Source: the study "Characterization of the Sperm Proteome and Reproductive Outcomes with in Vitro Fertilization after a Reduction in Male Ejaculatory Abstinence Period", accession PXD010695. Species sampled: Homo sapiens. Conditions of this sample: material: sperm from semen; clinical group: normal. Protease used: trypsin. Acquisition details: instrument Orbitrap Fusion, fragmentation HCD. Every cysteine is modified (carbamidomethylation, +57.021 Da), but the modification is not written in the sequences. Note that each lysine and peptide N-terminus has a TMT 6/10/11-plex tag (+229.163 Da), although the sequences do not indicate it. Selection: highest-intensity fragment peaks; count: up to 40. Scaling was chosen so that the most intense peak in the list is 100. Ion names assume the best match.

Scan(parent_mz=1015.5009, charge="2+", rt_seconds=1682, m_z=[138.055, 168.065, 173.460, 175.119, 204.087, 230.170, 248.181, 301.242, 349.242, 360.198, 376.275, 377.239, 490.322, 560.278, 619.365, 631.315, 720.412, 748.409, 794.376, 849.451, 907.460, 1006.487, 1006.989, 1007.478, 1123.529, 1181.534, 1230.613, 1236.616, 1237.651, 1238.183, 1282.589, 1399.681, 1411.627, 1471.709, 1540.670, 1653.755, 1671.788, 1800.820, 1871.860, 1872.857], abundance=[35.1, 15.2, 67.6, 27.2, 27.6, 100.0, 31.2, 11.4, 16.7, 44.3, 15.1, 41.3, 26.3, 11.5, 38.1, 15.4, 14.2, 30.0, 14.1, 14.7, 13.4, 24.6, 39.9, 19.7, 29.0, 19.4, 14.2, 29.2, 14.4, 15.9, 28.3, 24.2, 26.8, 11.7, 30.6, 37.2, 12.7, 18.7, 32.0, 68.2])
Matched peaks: 175.119 -> y1; 360.198 -> y3; 560.278 -> y5; 631.315 -> y6; 794.376 -> y7; 907.460 -> y8; 1181.534 -> y10; 1282.589 -> y11; 1411.627 -> y12; 1540.670 -> y13; 1653.755 -> y14; 377.239 -> b1; 490.322 -> b2; 619.365 -> b3; 748.409 -> b4; 849.451 -> b5; 1123.529 -> b7; 1236.616 -> b8; 1399.681 -> b9; 349.242 -> a1; 720.412 -> a4; 1006.487 -> precursor-H2O²⁺; 1006.989 -> precursor-NH3²⁺; 230.170 -> whole tag
Assignment: FLEETNCLYAAEGQR
Chance of being right: 0.99
Other contenders: none in contention
Modified residues: only the fixed ones
Elemental formula: C85[13C]4H137N22[15N]O29S
Calculated monoisotopic mass: 2028.9778 Da
Precursor mass error: +4.7 ppm
Matched intensity: 63%
Bond coverage: 11 of 14
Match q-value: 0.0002
Organism: Homo sapiens
Precursor neutral mass: 2028.987 Da